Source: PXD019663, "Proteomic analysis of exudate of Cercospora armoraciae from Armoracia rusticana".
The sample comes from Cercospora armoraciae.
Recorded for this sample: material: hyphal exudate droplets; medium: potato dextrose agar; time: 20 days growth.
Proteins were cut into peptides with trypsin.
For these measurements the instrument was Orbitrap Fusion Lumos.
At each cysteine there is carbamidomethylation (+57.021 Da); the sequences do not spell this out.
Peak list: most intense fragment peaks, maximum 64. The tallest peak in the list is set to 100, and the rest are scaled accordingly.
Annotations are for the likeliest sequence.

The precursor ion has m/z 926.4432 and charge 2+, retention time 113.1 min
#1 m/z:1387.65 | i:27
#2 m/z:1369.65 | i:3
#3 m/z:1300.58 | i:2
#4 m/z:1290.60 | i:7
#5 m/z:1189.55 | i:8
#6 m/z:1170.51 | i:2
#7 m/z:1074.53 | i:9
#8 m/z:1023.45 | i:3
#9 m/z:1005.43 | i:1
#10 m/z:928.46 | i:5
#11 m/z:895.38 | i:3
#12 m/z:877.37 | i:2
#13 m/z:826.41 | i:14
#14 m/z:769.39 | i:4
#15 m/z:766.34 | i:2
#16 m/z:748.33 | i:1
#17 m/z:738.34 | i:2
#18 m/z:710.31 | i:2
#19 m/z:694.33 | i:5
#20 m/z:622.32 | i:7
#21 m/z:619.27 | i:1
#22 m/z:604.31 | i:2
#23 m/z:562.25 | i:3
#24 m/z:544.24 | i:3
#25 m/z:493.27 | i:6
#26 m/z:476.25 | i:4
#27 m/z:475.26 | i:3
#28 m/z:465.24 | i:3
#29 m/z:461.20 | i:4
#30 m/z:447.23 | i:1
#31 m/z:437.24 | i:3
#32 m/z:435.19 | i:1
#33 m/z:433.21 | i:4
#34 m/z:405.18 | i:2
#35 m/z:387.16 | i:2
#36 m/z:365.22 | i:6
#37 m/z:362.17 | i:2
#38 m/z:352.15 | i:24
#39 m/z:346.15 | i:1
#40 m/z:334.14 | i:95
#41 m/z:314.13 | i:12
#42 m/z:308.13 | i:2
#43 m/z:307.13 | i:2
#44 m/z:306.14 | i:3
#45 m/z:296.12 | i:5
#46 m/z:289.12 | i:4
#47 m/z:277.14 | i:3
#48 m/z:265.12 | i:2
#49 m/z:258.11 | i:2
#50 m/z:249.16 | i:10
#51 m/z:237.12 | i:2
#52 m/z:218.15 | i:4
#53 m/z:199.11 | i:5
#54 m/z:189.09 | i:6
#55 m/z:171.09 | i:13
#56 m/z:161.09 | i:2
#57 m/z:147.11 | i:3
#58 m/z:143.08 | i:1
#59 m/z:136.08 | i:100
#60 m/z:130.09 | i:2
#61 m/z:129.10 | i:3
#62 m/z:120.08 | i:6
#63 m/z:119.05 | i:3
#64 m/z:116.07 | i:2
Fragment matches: 136.08 -> imm Y | 334.14 -> b3-H2O+ | 1387.65 -> y12+ | 352.15 -> b3+ | 826.41 -> y7+ | 314.13 -> int(PTD) | 1074.53 -> y9+ | 1189.55 -> y10+ | 622.32 -> y5+ | 1290.60 -> y11+ | 189.09 -> b2+ | 493.27 -> y4+ | 365.22 -> y3+ | 120.08 -> imm F | 694.33 -> y12++ | 296.12 -> int(PTD-H2O) | 199.11 -> int(PT) | 461.20 -> int(PTDF) | 476.25 -> y4-NH3+ | 769.39 -> y6+ | 218.15 -> y2+ | 437.24 -> a4+ | 147.11 -> y1+ | 306.14 -> int(FTG) | 562.25 -> int(PTDFT) | 1369.65 -> y12-H2O+ | 475.26 -> y4-H2O+ | 465.24 -> b4+ | 237.12 -> int(TY-CO) | 265.12 -> int(TY) | 405.18 -> int(FEQ) | 161.09 -> a2+ | 130.09 -> y1-NH3+ | 387.16 -> int(FEQ-H2O) | 604.31 -> y5-H2O+ | 435.19 -> int(TGFE) | 619.27 -> int(PTDFTG) | 447.23 -> b4-H2O+
Best match: STYLPTDFTGFEQFAK (0.99)
PTMs: none
Molecular formula: C87H122N18O27
Mass error: -0.4 ppm
Backbone bonds with an ion: 13 of 15
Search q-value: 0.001